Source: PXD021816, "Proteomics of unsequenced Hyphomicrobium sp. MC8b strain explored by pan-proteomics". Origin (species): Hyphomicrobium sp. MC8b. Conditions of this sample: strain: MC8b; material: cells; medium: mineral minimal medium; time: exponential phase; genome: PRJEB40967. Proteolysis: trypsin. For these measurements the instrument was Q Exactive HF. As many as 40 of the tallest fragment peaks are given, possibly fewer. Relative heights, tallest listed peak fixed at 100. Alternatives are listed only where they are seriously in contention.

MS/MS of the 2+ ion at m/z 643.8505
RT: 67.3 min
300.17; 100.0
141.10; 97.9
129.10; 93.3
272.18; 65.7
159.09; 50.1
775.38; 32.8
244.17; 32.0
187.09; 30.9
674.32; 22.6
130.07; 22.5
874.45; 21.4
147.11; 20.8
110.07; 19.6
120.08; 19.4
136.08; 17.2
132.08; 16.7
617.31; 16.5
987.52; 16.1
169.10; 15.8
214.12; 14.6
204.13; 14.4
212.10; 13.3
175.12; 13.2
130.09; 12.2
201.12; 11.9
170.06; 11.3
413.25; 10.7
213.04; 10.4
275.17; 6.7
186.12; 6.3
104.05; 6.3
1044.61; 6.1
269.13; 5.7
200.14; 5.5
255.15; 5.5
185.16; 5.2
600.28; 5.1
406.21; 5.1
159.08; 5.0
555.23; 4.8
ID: IWLVTGPNMAGK
P(correct): 0.99
Molecular formula: C59H95N15O15S; Mass error: +0.9 ppm; Bonds covered: 9 of 11; Measured neutral mass: 1285.686 Da
Peak assignments: [(147.11, "y1"), (204.13, "y2"), (275.17, "y3"), (406.21, "y4"), (617.31, "y6"), (674.32, "y7"), (775.38, "y8"), (987.52, "y10"), (300.17, "b2"), (413.25, "b3"), (129.10, "y1-H2O"), (130.09, "y1-NH3"), (186.12, "y2-H2O"), (600.28, "y6-NH3"), (272.18, "a2"), (159.08, "int. TG"), (201.12, "int. VT"), (212.10, "int. PN"), (269.13, "int. GPN"), (104.05, "imm M"), (159.09, "imm W")]